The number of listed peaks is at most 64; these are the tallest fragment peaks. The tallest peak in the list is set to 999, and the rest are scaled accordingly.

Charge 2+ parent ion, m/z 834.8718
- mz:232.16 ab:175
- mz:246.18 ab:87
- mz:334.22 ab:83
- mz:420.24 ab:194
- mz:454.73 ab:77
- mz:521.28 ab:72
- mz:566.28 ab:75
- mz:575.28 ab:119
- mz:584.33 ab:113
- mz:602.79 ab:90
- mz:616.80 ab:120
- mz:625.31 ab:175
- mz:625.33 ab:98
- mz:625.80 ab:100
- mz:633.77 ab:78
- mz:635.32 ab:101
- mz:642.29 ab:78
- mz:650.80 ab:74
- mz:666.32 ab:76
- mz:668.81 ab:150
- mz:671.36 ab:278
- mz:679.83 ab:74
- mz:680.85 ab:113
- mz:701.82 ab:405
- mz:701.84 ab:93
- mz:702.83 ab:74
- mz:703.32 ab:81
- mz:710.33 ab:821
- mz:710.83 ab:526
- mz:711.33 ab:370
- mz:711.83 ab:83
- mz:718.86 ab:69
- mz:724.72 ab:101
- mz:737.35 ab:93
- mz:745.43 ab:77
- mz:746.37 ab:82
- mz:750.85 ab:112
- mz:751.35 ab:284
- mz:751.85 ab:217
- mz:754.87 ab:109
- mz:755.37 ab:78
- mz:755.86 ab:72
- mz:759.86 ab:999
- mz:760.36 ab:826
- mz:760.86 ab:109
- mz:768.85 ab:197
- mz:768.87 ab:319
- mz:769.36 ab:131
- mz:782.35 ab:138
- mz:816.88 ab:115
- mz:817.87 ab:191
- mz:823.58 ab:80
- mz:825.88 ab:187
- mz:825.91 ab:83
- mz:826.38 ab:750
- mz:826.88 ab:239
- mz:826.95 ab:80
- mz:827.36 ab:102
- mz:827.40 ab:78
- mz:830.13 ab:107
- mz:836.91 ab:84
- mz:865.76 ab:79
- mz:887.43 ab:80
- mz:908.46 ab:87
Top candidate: ENARLSSEM(+15.99)NTSTVN
Match confidence: 99%
Mods: oxidation on M9; Monoisotopic mass: 1667.7421 Da; Bonds covered: 8 of 14; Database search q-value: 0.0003; Cleavage: one end was not made by the enzyme
Annotation:
- mz:232.16 ab:175 "y_2"
- mz:246.18 ab:87 "unassigned"
- mz:334.22 ab:83 "unassigned"
- mz:420.24 ab:194 "y_4"
- mz:454.73 ab:77 "unassigned"
- mz:521.28 ab:72 "y_5"
- mz:566.28 ab:75 "b_5-H2O"
- mz:575.28 ab:119 "unassigned"
- mz:584.33 ab:113 "b_5"
- mz:602.79 ab:90 "unassigned"
- mz:616.80 ab:120 "unassigned"
- mz:625.31 ab:175 "unassigned"
- mz:625.33 ab:98 "unassigned"
- mz:625.80 ab:100 "unassigned"
- mz:633.77 ab:78 "unassigned"
- mz:635.32 ab:101 "y_6"
- mz:642.29 ab:78 "unassigned"
- mz:650.80 ab:74 "unassigned"
- mz:666.32 ab:76 "unassigned"
- mz:668.81 ab:150 "unassigned"
- mz:671.36 ab:278 "b_6"
- mz:679.83 ab:74 "unassigned"
- mz:680.85 ab:113 "unassigned"
- mz:701.82 ab:405 "unassigned"
- mz:701.84 ab:93 "unassigned"
- mz:702.83 ab:74 "unassigned"
- mz:703.32 ab:81 "unassigned"
- mz:710.33 ab:821 "unassigned"
- mz:710.83 ab:526 "unassigned"
- mz:711.33 ab:370 "unassigned"
- mz:711.83 ab:83 "unassigned"
- mz:718.86 ab:69 "unassigned"
- mz:724.72 ab:101 "unassigned"
- mz:737.35 ab:93 "unassigned"
- mz:745.43 ab:77 "unassigned"
- mz:746.37 ab:82 "unassigned"
- mz:750.85 ab:112 "unassigned"
- mz:751.35 ab:284 "unassigned"
- mz:751.85 ab:217 "unassigned"
- mz:754.87 ab:109 "unassigned"
- mz:755.37 ab:78 "unassigned"
- mz:755.86 ab:72 "unassigned"
- mz:759.86 ab:999 "unassigned"
- mz:760.36 ab:826 "unassigned"
- mz:760.86 ab:109 "unassigned"
- mz:768.85 ab:197 "unassigned"
- mz:768.87 ab:319 "b_14(2+)"
- mz:769.36 ab:131 "unassigned"
- mz:782.35 ab:138 "y_7"
- mz:816.88 ab:115 "unassigned"
- mz:817.87 ab:191 "unassigned"
- mz:823.58 ab:80 "unassigned"
- mz:825.88 ab:187 "parent-H2O(2+)"
- mz:825.91 ab:83 "unassigned"
- mz:826.38 ab:750 "unassigned"
- mz:826.88 ab:239 "unassigned"
- mz:826.95 ab:80 "unassigned"
- mz:827.36 ab:102 "unassigned"
- mz:827.40 ab:78 "unassigned"
- mz:830.13 ab:107 "unassigned"
- mz:836.91 ab:84 "unassigned"
- mz:865.76 ab:79 "unassigned"
- mz:887.43 ab:80 "b_8"
- mz:908.46 ab:87 "unassigned"

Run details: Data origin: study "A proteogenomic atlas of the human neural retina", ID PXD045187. The sample was prepared from Homo sapiens. Proteogenomic atlas of the healthy human neural retina, combining long-read RNA sequencing, whole-genome sequencing and shotgun proteomics to find novel transcript and protein isoforms. Neural retina from three donors without visual impairment was digested with several proteases to maximise coverage and searched against a custom database of predicted novel open reading frames. Retina homogenised, reduced/alkylated, in-solution digestion with trypsin, chymotrypsin or LysC+AspN; Evosep One C18 (30 samples/day), timsTOF Pro 2, positive mode dda-PASEF. The sample: material: neural retina; clinical group: healthy (no visual impairment). For digestion, chymotrypsin was used. What were the spectra measured on? timsTOF Pro 2. MS2 resolution: low (0.5 m/z tolerance).